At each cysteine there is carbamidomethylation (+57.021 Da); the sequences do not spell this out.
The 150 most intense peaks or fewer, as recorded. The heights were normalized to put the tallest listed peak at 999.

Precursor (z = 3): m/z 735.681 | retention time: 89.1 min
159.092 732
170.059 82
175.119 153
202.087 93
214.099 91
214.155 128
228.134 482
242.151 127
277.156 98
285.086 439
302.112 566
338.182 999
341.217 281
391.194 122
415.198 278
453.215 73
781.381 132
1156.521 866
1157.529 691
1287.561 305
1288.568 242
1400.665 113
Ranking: {"WDLYVQIMPYDEAKDYR": 0.99}
Modifications: none | Molecular formula: C102H145N23O30S | Calculated monoisotopic mass: 2204.0248 Da | Bond coverage: 9 of 16 | Order taken from the database: W1-D2, Y4-Q6, P9-D11, E12-K14
Ion assignments:
  175.12 y1
  338.18 y2
  453.22 y3
  781.38 y6
  391.19 y6^2
  1156.52 y9
  1287.56 y10
  1400.67 y11
  302.11 b2
  415.20 b3
  214.16 internal-QI-CO
  228.13 internal-VQ
  242.15 internal-QI
  277.16 internal-LY
  341.22 internal-VQI
  159.09 Imm-W
  1157.53 y9 isotope
  1288.57 y10 isotope

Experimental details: The origin of the sample is Microbacterium sp. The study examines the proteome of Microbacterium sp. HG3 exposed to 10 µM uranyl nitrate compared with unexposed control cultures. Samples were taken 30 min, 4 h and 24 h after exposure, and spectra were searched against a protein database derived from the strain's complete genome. Sample details: strain: HG3. The protease used was trypsin. The instrument was Q Exactive HF.